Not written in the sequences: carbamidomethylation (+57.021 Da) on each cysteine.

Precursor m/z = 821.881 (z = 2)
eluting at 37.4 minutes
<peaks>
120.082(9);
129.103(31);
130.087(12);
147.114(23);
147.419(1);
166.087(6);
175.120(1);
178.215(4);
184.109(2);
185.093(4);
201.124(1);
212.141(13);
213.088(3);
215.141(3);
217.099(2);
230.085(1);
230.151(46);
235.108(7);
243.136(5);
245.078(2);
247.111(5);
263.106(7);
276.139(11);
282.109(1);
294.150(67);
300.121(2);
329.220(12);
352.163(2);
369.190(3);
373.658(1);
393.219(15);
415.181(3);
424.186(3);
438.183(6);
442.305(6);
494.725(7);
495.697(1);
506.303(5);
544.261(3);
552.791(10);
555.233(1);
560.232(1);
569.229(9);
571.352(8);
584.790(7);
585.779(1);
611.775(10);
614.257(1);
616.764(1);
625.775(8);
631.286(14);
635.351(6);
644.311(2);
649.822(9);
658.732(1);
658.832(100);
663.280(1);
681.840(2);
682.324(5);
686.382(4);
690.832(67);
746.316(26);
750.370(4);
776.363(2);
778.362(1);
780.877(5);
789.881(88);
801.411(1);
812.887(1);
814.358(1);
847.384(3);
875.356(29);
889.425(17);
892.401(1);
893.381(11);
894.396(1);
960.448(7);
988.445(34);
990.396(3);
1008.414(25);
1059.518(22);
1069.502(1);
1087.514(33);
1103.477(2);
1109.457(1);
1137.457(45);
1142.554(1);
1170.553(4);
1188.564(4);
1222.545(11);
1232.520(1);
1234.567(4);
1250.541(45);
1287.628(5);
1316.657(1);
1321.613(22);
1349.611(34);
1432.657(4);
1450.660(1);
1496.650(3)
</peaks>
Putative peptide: FDPDRFDDELVM[Oxidation]K [confident]
Molecular formula: C72H107N17O25S
Calculated mass: 1641.7345 Da
Matched intensity: 76%
Bond coverage: 10 of 12
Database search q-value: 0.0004
Precursor neutral mass: 1641.747 Da
Order not fixed by the main ion series: F1-D2, P3-D4
What each peak is:
y11-CH4SO++ 658.83
p-CH4SO++ 789.88
y2 294.15
y11++ 690.83
y2-CH4SO 230.15
b10 1250.54
b9 1137.46
b11 1349.61
y1-H2O 129.10
internal PDRFDD 746.32
b8 1008.41
y1 147.11
a11 1321.61
y3 393.22
b5 631.29
y1-NH3 130.09
y3-CH4SO 329.22
a10 1222.55
b7 893.38
y2-H2O 276.14
y9-CH4SO++ 552.79
b9++ 569.23
imm(F) 120.08
b10++ 625.78
y5-CH4SO 571.35
y9++ 584.79
a2 235.11
b2 263.11
y4-CH4SO 442.31
y5 635.35
internal EL 243.14
y4 506.30
internal VM[Oxidation] 247.11
y11-NH3++ 682.32
b12-CH4SO 1432.66
internal DP-CO 185.09
y6 750.37
y6-CH4SO 686.38
y7-H2O 847.38
b12 1496.65
internal DP 213.09
internal PDR 369.19
b8-H2O 990.40
internal EL-CO 215.14
internal DE 245.08
y11-CH4SO 1316.66
a9 1109.46
y7-CH4SO 801.41
b6 778.36
b10-H2O++ 616.76
b7 isotope 894.40
b10-H2O 1232.52
b5-NH3 614.26
b9-H2O++ 560.23

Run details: Synthetic tryptic peptides representing human proteins were made in pools of about 1,000 peptides and measured by LC-MS/MS. Runs differ by peptide pool and by fragmentation method (HCD, CID, ETD, EThCD), to build a spectral library for deep-learning spectrum prediction. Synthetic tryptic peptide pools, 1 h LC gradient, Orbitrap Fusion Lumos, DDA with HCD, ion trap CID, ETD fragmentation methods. The experiment used HCD for fragmentation. Sample: chemically synthesised peptides.